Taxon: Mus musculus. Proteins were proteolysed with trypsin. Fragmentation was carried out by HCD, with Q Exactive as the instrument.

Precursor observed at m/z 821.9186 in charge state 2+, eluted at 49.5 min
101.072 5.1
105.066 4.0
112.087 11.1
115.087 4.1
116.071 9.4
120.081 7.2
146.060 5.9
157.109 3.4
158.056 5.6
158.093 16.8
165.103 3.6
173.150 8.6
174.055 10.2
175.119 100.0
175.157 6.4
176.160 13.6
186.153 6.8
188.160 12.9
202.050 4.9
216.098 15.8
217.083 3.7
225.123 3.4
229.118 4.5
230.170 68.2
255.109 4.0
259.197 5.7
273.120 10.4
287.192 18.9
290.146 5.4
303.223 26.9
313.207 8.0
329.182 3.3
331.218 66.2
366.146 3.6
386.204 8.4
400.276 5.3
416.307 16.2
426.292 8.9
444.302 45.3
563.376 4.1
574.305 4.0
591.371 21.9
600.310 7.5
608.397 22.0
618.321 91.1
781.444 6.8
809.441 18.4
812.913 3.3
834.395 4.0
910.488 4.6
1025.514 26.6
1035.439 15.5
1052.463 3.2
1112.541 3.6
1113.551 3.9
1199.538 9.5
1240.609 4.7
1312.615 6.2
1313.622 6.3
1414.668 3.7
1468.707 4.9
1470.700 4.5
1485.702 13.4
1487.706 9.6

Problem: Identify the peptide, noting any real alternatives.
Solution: {"[TMT6plex]-TIFW[Dioxidation]TDSQLDR": "probable, 90%"}

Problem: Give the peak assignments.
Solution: {"imm(Q)": 101.072, "imm(R-NH3)": 112.087, "imm(F)": 120.081, "y1-H2O": 157.109, "y1-NH3": 158.093, "y1": 175.119, "internal-SQ": 216.098, "internal-TD": 217.083, "internal-LD": 229.118, "intact tag": 230.170, "y2-NH3": 273.120, "y2": 290.146, "a1": 303.223, "internal-SQL": 329.182, "b1": 331.218, "internal-FW[Dioxidation]": 366.146, "y3-NH3": 386.204, "a2": 416.307, "b2-H2O": 426.292, "b2": 444.302, "a3": 563.376, "b3": 591.371, "y5-H2O": 600.310, "y5": 618.321, "a4": 781.444, "b4": 809.441, "precursor-H2O++": 812.913, "y7": 834.395, "b5": 910.488, "b6": 1025.514, "y8-NH3": 1035.439, "y8": 1052.463, "b7": 1112.541, "b7 iso1": 1113.551, "y9": 1199.538, "b8": 1240.609, "y10": 1312.615, "y10 iso1": 1313.622, "b10": 1468.707}

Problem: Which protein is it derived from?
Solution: Nidogen-1 (Nid1, P10493), residues 1032 to 1042.